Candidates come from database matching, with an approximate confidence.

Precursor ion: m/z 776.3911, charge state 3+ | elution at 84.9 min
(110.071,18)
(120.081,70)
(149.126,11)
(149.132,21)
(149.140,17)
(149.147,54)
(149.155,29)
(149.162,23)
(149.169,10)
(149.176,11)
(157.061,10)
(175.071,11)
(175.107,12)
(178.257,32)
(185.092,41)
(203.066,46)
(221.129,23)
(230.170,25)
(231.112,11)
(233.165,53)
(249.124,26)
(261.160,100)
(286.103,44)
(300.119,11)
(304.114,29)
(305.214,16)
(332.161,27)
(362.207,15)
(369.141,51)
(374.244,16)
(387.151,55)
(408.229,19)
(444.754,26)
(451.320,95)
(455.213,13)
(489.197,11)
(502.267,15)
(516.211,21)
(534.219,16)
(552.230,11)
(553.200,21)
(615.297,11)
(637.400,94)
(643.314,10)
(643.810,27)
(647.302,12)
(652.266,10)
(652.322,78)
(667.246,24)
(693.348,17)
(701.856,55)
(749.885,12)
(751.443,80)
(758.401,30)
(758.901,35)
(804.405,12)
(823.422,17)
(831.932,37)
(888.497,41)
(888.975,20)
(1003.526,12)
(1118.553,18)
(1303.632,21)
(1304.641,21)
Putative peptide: SDTTFLFLVGQDDHNWK[TMTpro] (confidence 99%)
Mods: a TMTpro tag on K17 | Chemical formula: C100[13C]7H156N24[15N]2O32 | Precursor error: -1.7 ppm | Explained intensity: 72%
Assigned peaks:
110.071 → immonium H
120.081 → immonium F
175.071 → a2
203.066 → b2
221.129 → int(TF-CO)
231.112 → int(TF-H2O)
233.165 → int(FL-CO)
249.124 → int(TF)
261.160 → int(FL)
286.103 → b3-H2O
304.114 → b3
305.214 → tag ion
362.207 → int(TFL)
374.244 → int(LFL)
387.151 → b4-H2O
408.229 → int(FLF)
444.754 → y4²⁺
451.320 → y1
502.267 → y5²⁺
534.219 → b5-H2O
552.230 → b5
615.297 → y7-NH3²⁺
637.400 → y2
643.314 → y8-H2O²⁺
643.810 → y8-NH3²⁺
647.302 → b6-H2O
652.322 → y8²⁺
693.348 → y9-NH3²⁺
701.856 → y9²⁺
749.885 → y10-NH3²⁺
751.443 → y3
758.401 → y10²⁺
758.901 → y10²⁺ isotope
823.422 → y11-NH3²⁺
831.932 → y11²⁺
888.497 → y4
1003.526 → y5
1118.553 → y6
1303.632 → y8
1304.641 → y8 isotope

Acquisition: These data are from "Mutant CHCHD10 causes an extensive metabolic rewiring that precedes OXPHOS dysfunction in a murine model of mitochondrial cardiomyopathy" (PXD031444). organism=Mus musculus. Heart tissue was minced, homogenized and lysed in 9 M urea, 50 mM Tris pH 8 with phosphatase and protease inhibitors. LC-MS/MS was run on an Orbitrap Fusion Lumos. The proteins had been digested by trypsin. Tandem mass spectra were obtained on Orbitrap Fusion Lumos by means of HCD fragmentation.